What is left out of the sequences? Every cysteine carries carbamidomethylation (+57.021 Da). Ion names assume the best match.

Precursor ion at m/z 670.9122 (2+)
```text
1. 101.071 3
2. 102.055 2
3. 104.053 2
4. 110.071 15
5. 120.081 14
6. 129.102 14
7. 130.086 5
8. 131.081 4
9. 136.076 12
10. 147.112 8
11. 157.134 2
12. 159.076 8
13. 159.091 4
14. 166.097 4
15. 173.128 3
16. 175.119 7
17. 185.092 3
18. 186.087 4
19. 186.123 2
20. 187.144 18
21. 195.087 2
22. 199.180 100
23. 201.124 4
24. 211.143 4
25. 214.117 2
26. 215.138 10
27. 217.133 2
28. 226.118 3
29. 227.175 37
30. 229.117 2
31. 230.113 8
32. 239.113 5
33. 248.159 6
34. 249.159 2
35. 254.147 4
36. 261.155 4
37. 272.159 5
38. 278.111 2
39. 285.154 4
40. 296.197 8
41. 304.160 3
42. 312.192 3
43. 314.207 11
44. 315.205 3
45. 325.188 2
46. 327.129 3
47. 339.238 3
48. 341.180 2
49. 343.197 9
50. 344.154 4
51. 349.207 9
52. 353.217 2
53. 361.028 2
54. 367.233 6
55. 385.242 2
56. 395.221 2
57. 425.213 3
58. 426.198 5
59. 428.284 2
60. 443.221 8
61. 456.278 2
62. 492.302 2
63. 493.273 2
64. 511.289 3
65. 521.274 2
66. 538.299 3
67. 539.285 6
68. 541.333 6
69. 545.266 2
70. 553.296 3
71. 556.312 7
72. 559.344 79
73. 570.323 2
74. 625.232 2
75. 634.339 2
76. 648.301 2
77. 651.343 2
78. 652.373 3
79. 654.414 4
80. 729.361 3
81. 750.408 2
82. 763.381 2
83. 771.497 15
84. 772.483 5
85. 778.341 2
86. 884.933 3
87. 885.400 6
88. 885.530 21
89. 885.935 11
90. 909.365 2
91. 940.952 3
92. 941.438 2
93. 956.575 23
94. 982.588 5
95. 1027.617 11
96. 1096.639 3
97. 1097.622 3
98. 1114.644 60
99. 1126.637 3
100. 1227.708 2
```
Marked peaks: 147.112 y1 +K, 248.159 y2 +T, 349.207 y3 +T, 559.344 y5 +PL, 771.497 y7 +VL, 885.530 y8 +N, 956.575 y9 +A, 1027.617 y10 +A, 1114.644 y11 +S, 227.175 b2 +LI, 314.207 b3 +S, 385.242 b4 +A, 456.278 b5 +A, 570.323 b6 +N, 129.102 y1-H2O, 130.086 y1-NH3, 541.333 y5-H2O, 654.414 y6-H2O, 1096.639 y11-H2O, 1097.622 y11-NH3, 296.197 b3-H2O, 367.233 b4-H2O, 553.296 b6-NH3, 199.180 a2, 428.284 a5, 131.081 internal SA-CO, 159.076 internal SA, 173.128 internal IS-CO, 186.087 internal AN, 186.123 internal NV-CO, 187.144 internal LT-CO, 201.124 internal IS, 211.143 internal LP, 214.117 internal NV, 215.138 internal LT, 230.113 internal SAA, 254.147 internal ISA-H2O, 272.159 internal ISA, 285.154 internal ANV, 312.192 internal PLT, 343.197 internal ISAA, 344.154 internal SAAN
Assignment: LISAANVLPLTTK (high, 99%)
Error: +1.7 ppm
Backbone bonds with an ion: 9 of 12
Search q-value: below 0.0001
Source protein: Diadenylate cyclase (dacB, A0ABM5LXJ3)
Protein's organism: Bacillus atrophaeus
Precursor neutral mass: 1339.810 Da
Residues whose order the peaks leave open: V7-L8, P9-L10

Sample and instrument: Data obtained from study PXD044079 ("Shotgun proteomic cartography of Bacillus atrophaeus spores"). Derived from Bacillus atrophaeus ATCC 9372. Sample details: strain: ATCC 9372; material: spores; extract: SDS-PAGE single band, trypsin digest. enzyme=trypsin. Mass spectrometer: Q Exactive HF.